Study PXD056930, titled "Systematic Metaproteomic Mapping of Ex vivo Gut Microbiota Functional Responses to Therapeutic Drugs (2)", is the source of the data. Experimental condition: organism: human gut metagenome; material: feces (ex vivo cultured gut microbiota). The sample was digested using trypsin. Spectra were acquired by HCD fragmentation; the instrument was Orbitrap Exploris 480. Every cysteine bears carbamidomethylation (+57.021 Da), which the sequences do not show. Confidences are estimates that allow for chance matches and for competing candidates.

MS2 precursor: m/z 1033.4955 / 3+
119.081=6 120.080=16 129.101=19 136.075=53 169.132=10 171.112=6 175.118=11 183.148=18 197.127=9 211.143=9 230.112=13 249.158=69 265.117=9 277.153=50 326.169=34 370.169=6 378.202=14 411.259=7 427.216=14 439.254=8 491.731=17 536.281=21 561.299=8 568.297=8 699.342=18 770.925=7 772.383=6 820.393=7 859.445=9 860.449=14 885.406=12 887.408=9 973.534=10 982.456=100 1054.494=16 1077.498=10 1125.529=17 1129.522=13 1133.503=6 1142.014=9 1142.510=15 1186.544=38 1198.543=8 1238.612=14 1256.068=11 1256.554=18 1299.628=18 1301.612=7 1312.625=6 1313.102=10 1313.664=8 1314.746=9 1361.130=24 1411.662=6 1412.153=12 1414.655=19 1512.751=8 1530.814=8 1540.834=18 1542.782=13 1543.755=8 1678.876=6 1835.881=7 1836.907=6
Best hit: LYTPLDIEGFDYEKDLGFPGEYPYTR - 99%
Mods: none
Molecular formula: C146H204N30O45
Calculated mass: 3097.4597 Da
Precursor mass error: +1.6 ppm
Cleavages seen: 16 of 25
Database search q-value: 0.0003
Precursor neutral mass: 3097.465 Da
Order not fixed by the main ion series: L1-Y2, P4-L5, G9-K14, G20-E21, P23-Y24
Fragment matches: 120.08 -> imm(F), 136.08 -> imm(Y), 171.11 -> internal LG, 175.12 -> y1, 183.15 -> internal PL-CO, 211.14 -> internal PL, 249.16 -> a2, 265.12 -> internal YT, 277.15 -> b2, 326.17 -> internal PLD, 378.20 -> b3, 427.22 -> internal TPLD, 439.25 -> internal PLDI, 491.73 -> y8²⁺, 536.28 -> y4, 568.30 -> internal PLDIE, 699.34 -> y5, 885.41 -> y7, 982.46 -> y8, 1077.50 -> y18²⁺, 1129.52 -> y9, 1133.50 -> y19-NH3²⁺, 1142.01 -> y19²⁺, 1142.51 -> y19²⁺+i, 1186.54 -> y10, 1198.54 -> y20²⁺, 1256.07 -> y21²⁺, 1299.63 -> y11, 1361.13 -> y23²⁺, 1411.66 -> y24²⁺, 1412.15 -> b24²⁺, 1414.66 -> y12